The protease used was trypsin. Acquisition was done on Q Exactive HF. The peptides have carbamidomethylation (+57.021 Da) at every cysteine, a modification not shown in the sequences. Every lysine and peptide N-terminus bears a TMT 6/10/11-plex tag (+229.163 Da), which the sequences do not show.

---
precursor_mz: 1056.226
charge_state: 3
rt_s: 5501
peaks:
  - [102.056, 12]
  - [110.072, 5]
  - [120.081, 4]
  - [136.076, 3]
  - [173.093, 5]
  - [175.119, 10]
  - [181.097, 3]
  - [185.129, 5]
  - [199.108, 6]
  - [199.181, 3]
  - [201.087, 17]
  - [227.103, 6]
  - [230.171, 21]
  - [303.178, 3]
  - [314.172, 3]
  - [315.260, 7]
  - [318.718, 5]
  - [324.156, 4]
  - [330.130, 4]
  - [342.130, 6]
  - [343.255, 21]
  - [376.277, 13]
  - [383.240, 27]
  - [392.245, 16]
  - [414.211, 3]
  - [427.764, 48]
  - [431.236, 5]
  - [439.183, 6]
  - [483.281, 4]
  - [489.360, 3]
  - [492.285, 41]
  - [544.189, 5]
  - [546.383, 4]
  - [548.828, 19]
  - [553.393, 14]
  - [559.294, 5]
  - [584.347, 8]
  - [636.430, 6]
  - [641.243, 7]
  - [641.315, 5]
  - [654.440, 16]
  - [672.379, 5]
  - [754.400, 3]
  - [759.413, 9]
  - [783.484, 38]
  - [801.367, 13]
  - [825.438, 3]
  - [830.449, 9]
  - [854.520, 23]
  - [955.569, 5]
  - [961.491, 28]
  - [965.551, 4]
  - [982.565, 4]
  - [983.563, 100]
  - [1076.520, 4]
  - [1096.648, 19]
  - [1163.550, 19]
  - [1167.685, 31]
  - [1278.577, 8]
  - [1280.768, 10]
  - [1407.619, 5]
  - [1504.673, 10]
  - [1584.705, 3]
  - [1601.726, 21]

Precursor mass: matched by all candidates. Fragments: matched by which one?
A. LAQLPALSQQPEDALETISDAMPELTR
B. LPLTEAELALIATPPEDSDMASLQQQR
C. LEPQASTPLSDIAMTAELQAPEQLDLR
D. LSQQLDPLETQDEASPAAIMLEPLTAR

Option B, LPLTEAELALIATPPEDSDMASLQQQR.

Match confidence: confident
Interpreted peaks: 102.056 -> Imm-E | 173.093 -> internal AT | 175.119 -> y1 | 181.097 -> internal TP-18 | 185.129 -> internal LA | 199.108 -> internal TP | 201.087 -> internal EA | 227.103 -> internal PE | 230.171 -> intact tag | 303.178 -> y2 | 314.172 -> internal AEL | 315.260 -> a1 | 324.156 -> internal PPE | 330.130 -> internal EAE | 342.130 -> internal PED | 343.255 -> b1 | 414.211 -> y3-17 | 431.236 -> y3 | 439.183 -> internal PPED | 544.189 -> internal PEDSD | 553.393 -> b3 | 559.294 -> y4 | 636.430 -> b4-18 | 641.243 -> internal PPEDSD | 641.315 -> internal PLTEAE | 654.440 -> b4 | 672.379 -> y5 | 759.413 -> y6 | 783.484 -> b5 | 801.367 -> y14^2+ | 830.449 -> y7 | 854.520 -> b6 | 955.569 -> a7 | 961.491 -> y8 | 965.551 -> b7-18 | 983.563 -> b7 | 1076.520 -> y9 | 1096.648 -> b8 | 1163.550 -> y10 | 1167.685 -> b9 | 1278.577 -> y11 | 1280.768 -> b10 | 1407.619 -> y12 | 1504.673 -> y13 | 1584.705 -> y14-17 | 1601.726 -> y14